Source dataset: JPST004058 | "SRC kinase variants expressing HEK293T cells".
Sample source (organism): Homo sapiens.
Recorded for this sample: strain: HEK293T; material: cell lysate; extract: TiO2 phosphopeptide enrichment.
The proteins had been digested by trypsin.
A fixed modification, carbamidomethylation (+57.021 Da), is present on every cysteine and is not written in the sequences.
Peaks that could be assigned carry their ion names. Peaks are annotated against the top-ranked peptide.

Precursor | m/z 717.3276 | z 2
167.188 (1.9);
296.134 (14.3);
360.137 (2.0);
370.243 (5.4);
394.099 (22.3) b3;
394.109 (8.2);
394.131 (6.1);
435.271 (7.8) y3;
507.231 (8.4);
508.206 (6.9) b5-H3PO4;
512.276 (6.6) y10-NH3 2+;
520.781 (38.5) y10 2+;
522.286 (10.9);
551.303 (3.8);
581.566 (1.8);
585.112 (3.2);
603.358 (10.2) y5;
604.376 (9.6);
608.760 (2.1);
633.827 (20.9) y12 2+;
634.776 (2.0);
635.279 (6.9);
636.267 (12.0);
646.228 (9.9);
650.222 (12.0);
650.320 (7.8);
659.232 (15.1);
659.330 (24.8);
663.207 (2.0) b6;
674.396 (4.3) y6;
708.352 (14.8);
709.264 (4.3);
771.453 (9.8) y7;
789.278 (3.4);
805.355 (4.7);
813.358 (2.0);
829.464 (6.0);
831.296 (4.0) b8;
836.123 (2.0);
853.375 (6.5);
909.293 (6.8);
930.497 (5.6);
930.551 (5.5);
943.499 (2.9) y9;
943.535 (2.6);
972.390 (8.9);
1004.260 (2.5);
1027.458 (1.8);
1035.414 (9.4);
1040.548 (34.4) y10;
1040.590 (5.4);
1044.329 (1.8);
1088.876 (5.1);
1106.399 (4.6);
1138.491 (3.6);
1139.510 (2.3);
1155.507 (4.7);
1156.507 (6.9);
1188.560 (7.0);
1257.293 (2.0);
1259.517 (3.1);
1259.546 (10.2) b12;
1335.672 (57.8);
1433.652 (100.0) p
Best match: S[+79.9663]PEPDGPAPAFLR
Confidence in the match: 99%
Other candidates: none
Modified residues: phosphorylation on S1
Chemical formula: C61H93N16O22P
Mass error: +1.3 ppm
Share of listed intensity explained: 44%
Protein: Centrosomal protein of 170 kDa protein B (CEP170B, Q9Y4F5)
Precursor neutral mass: 1432.641 Da
Order taken from the database: P2-E3, D5-G6, P9-A10, F11-L12